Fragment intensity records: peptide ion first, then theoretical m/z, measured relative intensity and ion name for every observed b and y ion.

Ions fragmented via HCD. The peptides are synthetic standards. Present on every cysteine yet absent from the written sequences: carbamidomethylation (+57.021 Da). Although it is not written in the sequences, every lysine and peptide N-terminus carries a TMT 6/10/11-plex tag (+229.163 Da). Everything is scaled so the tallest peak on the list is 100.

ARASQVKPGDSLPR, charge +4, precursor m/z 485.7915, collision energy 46
175.119[39] [y1+]
229.158[17] [b2++]
272.172[35] [y2+]
301.207[12] [b1+]
308.192[6] [b4++]
371.198[3] [y7++]
372.222[18] [b5++]
385.256[8] [y3+]
400.592[7] [b7+++]
421.756[6] [b6++]
451.950[3] [b9+++]
472.288[100] [y4+]
490.293[54] [b10+++]
519.303[5] [b11+++]
528.346[2] [b3+]
549.827[7] [y8++]
587.315[8] [y5+]
599.361[10] [y9++]
600.385[6] [b7++]
615.378[15] [b4+]
644.336[21] [y6+]
706.907[2] [y11++]
734.935[11] [b10++]
741.389[61] [y7+]
743.436[16] [b5+]
778.451[2] [b11++]
842.505[17] [b6+]

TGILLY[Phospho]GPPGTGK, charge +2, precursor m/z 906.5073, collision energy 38
331.218[26] [b1+]
376.276[23] [y1+]
388.239[53] [b2+]
393.240[10] [y6++]
433.297[37] [y2+]
501.323[100] [b3+]
534.345[15] [y3+]
591.366[12] [y4+]
614.407[93] [b4+]
688.419[36] [y5+]
727.492[52] [b5+]
785.472[67] [y6+]
842.493[65] [y7+]
970.521[24] [b6+]
1027.543[18] [b7+]
1085.523[14] [y8+]
1124.595[2] [b8+]
1198.607[11] [y9+]
1278.670[2] [b10+]
1311.691[9] [y10+]
1424.775[1] [y11+]
1481.797[3] [y12+]

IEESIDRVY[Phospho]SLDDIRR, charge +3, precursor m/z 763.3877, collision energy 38
175.119[100] [y1+]
222.656[5] [y3++]
280.169[3] [y4++]
331.220[2] [y2+]
343.254[15] [b1+]
437.741[2] [y7++]
444.304[34] [y3+]
472.297[14] [b2+]
536.795[18] [b7++]
559.331[22] [y4+]
586.330[5] [b8++]
601.339[15] [b3+]
608.790[3] [y9++]
674.358[2] [y5+]
686.840[9] [y10++]
688.371[15] [b4+]
707.844[3] [b9++]
751.360[7] [b10++]
801.456[9] [b5+]
807.903[4] [b11++]
844.412[2] [y13++]
865.416[35] [b12++]
916.482[26] [b6+]
922.929[61] [b13++]
979.471[7] [b14++]
1057.522[8] [b15++]

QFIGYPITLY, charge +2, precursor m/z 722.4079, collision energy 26
182.081[3] [y1+]
295.165[6] [y2+]
358.229[1] [b1+]
396.213[3] [y3+]
606.350[9] [y5+]
618.381[6] [b3+]
675.403[12] [b4+]
838.466[100] [b5+]
1048.603[24] [b7+]
1149.651[18] [b8+]